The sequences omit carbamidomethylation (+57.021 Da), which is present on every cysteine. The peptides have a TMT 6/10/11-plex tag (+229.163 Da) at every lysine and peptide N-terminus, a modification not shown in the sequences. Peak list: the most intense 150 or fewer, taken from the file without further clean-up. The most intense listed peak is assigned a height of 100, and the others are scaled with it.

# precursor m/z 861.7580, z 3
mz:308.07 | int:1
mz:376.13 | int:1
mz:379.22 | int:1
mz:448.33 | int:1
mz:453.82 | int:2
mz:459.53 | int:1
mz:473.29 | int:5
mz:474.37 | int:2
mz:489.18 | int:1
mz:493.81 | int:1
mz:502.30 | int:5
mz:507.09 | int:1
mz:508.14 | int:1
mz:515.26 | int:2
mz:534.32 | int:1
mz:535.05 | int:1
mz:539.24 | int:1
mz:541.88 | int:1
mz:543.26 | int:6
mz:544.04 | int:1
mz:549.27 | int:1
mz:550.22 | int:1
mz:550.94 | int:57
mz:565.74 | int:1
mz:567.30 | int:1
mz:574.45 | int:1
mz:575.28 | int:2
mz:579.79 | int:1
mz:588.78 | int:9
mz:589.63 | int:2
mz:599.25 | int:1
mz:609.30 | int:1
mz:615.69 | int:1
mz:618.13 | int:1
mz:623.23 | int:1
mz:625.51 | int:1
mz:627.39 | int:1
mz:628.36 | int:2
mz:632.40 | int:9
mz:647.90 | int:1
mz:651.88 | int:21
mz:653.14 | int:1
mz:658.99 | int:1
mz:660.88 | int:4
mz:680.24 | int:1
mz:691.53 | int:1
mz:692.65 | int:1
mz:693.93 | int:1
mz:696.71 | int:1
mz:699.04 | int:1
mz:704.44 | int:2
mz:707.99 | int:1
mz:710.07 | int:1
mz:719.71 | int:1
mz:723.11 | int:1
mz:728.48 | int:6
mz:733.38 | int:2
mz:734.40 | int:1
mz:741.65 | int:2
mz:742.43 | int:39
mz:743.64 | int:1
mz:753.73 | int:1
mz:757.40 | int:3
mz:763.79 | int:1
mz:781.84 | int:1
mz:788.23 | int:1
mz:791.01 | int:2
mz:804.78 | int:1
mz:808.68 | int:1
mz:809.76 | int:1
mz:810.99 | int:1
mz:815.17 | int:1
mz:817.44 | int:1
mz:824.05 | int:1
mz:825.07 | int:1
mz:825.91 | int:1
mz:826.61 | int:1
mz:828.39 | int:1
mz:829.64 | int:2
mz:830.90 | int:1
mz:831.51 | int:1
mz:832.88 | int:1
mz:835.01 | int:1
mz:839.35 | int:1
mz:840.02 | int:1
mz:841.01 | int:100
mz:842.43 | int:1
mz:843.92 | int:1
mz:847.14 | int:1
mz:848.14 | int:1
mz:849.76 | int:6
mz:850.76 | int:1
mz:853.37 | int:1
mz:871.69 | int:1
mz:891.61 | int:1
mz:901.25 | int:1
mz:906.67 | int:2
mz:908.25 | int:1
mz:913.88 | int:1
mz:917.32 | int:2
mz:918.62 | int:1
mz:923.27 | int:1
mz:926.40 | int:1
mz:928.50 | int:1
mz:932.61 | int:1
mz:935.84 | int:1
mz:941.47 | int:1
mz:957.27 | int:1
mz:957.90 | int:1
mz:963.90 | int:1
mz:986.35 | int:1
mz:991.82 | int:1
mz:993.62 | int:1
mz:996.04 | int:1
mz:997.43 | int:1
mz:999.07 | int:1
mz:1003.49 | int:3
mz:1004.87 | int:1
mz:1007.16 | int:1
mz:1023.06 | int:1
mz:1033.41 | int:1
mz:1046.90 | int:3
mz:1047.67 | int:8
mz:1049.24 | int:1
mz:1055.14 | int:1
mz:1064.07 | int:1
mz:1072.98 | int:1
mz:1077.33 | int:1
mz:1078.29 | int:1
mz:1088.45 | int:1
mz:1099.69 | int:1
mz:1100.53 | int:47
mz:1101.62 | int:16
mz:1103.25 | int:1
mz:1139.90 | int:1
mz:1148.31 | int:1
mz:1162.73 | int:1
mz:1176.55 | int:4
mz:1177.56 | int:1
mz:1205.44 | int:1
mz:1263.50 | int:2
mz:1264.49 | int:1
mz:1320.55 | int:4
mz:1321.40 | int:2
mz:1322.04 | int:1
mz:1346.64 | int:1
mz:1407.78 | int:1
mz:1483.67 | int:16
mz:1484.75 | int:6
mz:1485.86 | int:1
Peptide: DAVLECCVSGYPPPSFTWLR (confidence 99%)
Mods: only the fixed ones
Elemental formula: C114[13C]4H176N27[15N]O33S2
Mass error: +0.8 ppm
Explained intensity: 50%
Backbone bonds with an ion: 6 of 19
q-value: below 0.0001
Peaks accounted for: 453.82 y7++, 502.30 y8++, 550.94 y9++, 588.78 b8++, 632.40 y10++, 651.88 b10-H2O++ or y11-H2O++, 733.38 b11-H2O++, 742.43 b11++, 757.40 b5+, 791.01 b12++, 1003.49 y8+, 1100.53 y9+, 1101.62 y9+ 13C, 1176.55 b8+, 1177.56 b8+ 13C, 1483.67 b11+, 1484.75 b11+ 13C

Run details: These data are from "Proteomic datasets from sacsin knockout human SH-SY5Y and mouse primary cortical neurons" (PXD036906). The material is from Mus musculus. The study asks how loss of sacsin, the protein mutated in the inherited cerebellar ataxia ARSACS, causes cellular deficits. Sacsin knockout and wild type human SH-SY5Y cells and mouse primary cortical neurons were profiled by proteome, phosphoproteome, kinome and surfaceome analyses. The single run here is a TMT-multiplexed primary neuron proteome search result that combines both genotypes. The sample was digested using trypsin. Dissociation method: CID. Fragment tolerance: 0.5 m/z.